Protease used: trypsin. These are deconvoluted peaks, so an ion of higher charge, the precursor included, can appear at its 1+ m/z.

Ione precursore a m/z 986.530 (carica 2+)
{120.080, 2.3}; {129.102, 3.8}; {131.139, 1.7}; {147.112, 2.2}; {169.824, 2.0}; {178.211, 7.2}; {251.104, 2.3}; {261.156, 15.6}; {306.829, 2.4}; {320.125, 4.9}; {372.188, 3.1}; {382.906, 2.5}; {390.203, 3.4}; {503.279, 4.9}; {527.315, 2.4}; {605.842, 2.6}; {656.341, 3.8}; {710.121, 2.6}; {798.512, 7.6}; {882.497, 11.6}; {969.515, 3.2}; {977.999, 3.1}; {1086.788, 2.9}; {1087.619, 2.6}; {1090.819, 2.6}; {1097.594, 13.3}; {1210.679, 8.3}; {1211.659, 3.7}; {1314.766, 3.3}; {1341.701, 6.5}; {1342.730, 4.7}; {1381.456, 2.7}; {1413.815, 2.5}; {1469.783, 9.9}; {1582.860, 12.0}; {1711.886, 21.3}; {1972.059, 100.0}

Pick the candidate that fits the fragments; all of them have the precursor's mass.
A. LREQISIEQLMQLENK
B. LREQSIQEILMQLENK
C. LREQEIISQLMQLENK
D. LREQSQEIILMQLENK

Candidate C. Matched b and y ions: 11 for A, 11 for B, 13 for C and 11 for D.

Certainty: 0.99
What each peak is: 129.102: y1-H2O+ | 147.112: y1+ | 261.156: y2+ | 372.188: y3-H2O+ | 390.203: y3+ | 503.279: y4+ | 605.842: b10++ | 656.341: b5+ | 882.497: b7+ | 977.999: precursor-NH3++ | 1097.594: b9+ | 1210.679: b10+ | 1341.701: b11+ | 1469.783: b12+ | 1582.860: b13+ | 1711.886: b14+ | 1972.059: precursor+